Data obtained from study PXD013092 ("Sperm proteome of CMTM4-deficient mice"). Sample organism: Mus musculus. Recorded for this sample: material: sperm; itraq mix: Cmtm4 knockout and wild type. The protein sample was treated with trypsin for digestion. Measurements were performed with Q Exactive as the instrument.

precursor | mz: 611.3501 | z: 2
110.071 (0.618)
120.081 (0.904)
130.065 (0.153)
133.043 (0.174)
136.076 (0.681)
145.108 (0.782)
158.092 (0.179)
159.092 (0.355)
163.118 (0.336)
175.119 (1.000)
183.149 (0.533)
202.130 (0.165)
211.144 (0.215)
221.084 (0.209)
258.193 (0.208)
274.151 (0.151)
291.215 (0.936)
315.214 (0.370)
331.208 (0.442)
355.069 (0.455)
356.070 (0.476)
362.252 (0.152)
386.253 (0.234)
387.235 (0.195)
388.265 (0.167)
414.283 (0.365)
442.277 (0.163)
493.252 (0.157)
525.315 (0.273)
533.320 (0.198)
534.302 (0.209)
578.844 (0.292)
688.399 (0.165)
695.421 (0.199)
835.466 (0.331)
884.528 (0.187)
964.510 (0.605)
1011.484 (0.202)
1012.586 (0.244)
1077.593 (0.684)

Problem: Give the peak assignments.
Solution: immonium F at 120.081; intact tag at 145.108; y1-NH3 at 158.092; y1 at 175.119; b1 at 258.193; b2 at 387.235; b3 at 534.302; y6 at 688.399; y7 at 835.466; y8 at 964.510

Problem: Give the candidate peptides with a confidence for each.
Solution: [+144.1021]-IEFVIETAR, probability 0.99

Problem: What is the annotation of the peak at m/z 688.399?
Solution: The ion observed at m/z 688.399 is y6. It represents the last 6 residues (VIETAR), charge 1+.